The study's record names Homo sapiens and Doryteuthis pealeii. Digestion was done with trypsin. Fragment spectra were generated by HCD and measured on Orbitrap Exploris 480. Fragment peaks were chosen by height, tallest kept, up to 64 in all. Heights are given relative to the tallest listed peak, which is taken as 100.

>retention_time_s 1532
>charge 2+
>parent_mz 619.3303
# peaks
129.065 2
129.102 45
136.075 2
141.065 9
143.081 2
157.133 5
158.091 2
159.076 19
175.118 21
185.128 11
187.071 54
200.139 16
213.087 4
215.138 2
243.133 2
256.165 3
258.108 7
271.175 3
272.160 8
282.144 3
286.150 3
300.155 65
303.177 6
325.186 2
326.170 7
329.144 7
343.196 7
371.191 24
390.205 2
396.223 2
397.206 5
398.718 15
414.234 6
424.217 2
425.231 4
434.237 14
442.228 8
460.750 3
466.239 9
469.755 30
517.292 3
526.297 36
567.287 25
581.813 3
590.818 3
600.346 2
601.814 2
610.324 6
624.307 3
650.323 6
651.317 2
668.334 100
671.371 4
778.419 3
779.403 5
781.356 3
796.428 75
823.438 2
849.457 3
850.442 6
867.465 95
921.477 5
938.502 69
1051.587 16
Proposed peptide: GELAAKTTYQR
Certainty: high, 99%
Chemical formula: C53H88N16O18 | Calculated mass: 1236.6463 Da | Error: -0.2 ppm | Share of listed intensity explained: 89% | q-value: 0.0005 | Protein: 70 kDa neurofilament protein (Q01241) | Position in protein: 495-505 | Neutral mass: 1236.646 Da | Order not shown by the fragments: none
Explained peaks: y1 at 175.118, y2 at 303.177, y3 at 466.239, y4 at 567.287, y5 at 668.334, y6 at 796.428, y6^2 at 398.718, y7 at 867.465, y7^2 at 434.237, y8 at 938.502, y8^2 at 469.755, y9 at 1051.587, y9^2 at 526.297, y10^2 at 590.818, b2 at 187.071, b3 at 300.155, b4 at 371.191, b5 at 442.228, b7 at 671.371, y1-17 at 158.091, y2-17 at 286.150, y5-18 at 650.323, y6-18 at 778.419, y6-17 at 779.403, y6-17^2 at 390.205, y7-18 at 849.457, y7-17 at 850.442, y7-18^2 at 425.231, y8-17 at 921.477, y8-18^2 at 460.750, y9-18^2 at 517.292, y10-18^2 at 581.813, b3-18 at 282.144, b5-18 at 424.217, a2 at 159.076, a3 at 272.160, a4 at 343.196, a5 at 414.234, precursor-18^2 at 610.324, int(AA) at 143.081, int(LA-28) at 157.133, int(LA) at 185.128, int(AK) at 200.139, int(EL-28) at 215.138, int(EL) at 243.133, int(LAA) at 256.165, int(AAK) at 271.175, immonium Y at 136.075